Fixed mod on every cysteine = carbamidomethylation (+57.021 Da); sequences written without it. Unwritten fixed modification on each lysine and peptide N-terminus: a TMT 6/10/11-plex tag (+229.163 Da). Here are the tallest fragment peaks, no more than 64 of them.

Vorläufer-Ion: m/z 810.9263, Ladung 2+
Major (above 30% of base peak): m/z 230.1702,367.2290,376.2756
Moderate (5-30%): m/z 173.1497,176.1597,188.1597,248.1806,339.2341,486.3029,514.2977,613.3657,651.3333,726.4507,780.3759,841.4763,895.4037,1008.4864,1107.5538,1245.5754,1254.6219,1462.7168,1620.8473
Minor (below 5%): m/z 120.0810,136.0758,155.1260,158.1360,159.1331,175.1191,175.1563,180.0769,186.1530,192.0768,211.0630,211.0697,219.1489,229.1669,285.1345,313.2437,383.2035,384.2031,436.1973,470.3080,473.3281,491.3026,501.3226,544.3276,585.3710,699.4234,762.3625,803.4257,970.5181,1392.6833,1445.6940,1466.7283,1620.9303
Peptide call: HFVLDECDK
P(correct): 99%
Lower-ranked matches: none
Modified residues: only the fixed ones
Share of listed intensity explained: 79%
Bonds covered: 8 of 8
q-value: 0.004
Measured neutral mass: 1619.838 Da
Order taken from the database: none
Fragment matches: 376.2756 -> y1+, 491.3026 -> y2+, 651.3333 -> y3+, 780.3759 -> y4+, 895.4037 -> y5+, 1008.4864 -> y6+, 1107.5538 -> y7+, 1254.6219 -> y8+, 367.2290 -> b1+, 514.2977 -> b2+, 613.3657 -> b3+, 726.4507 -> b4+, 841.4763 -> b5+, 970.5181 -> b6+, 1245.5754 -> b8+, 762.3625 -> y4-H2O+, 339.2341 -> a1+, 486.3029 -> a2+, 585.3710 -> a3+, 1620.8473 -> parent+, 120.0810 -> immonium F, 230.1702 -> cleaved tag

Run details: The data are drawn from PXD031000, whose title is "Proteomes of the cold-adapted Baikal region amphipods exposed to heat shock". Recorded for this sample: organism: Eulimnogammarus verrucosus; material: whole body; mixed conditions: heat shock (24.6 °C, 24 h), control 6 °C before and after exposition, pooled reference. The protease used was trypsin. Mass spectrometer: Q Exactive. Where isotope peaks gave a fragment's charge, it was converted to its singly charged m/z.